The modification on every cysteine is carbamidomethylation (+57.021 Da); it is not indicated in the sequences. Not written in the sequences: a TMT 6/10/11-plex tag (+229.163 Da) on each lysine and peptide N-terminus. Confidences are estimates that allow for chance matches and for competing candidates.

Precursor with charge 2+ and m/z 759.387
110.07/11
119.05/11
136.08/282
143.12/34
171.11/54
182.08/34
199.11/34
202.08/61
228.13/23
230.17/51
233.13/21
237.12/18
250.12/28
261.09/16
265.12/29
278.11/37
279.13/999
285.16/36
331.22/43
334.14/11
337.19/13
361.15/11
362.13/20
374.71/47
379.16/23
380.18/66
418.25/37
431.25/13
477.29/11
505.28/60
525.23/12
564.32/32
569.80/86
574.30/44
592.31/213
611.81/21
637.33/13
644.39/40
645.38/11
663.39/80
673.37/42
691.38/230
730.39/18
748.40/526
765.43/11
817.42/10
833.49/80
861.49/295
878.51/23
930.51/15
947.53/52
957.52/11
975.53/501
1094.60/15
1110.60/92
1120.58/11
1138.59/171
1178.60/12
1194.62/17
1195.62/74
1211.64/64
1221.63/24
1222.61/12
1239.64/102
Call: TSSSVGLNYTPY [firm]
PTMs: only the fixed ones | Theoretical neutral mass: 1516.7612 Da | Intensity explained: 89% | Cleavages seen: 11 of 11 | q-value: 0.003 | Precursor neutral mass: 1516.759 Da | Specificity: one end was not made by the enzyme | Residues whose order the peaks leave open: none
Interpreted peaks: 279.13 y(2); 748.40 b(6); 975.53 b(8); 861.49 b(7); 136.08 Imm-Y; 691.38 b(5); 592.31 b(4); 1138.59 b(9); 1239.64 b(10); 1110.60 a(9); 833.49 a(7); 663.39 a(5); 380.18 y(3); 1211.64 a(10); 505.28 b(3); 171.11 int GL; 947.53 a(8); 230.17 whole tag; 574.30 b(4)-H2O; 331.22 b(1); 673.37 b(5)-H2O; 418.25 b(2); 278.11 int NY; 285.16 int GLN; 143.12 int GL-CO; 199.11 int TP; 182.08 y(1); 564.32 a(4); 265.12 int YT; 250.12 int NY-CO; 1221.63 b(10)-H2O; 379.16 int NYT; 228.13 int LN; 237.12 int YT-CO; 730.39 b(6)-H2O; 525.23 y(4)-H2O; 1222.61 b(10)-NH3; 957.52 b(8)-H2O; 361.15 int NYT-H2O; 1120.58 b(9)-H2O; 477.29 a(3)

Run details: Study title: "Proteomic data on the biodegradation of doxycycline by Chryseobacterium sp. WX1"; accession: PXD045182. Sample organism: Chryseobacterium sp. P567. Recorded for this sample: strain: WX1; material: cells; time: 24 h; medium: doxycycline degradation medium. The peptides come from proteins digested with trypsin. Mass spectrometer: Orbitrap Exploris 480. Fragmentation method: HCD.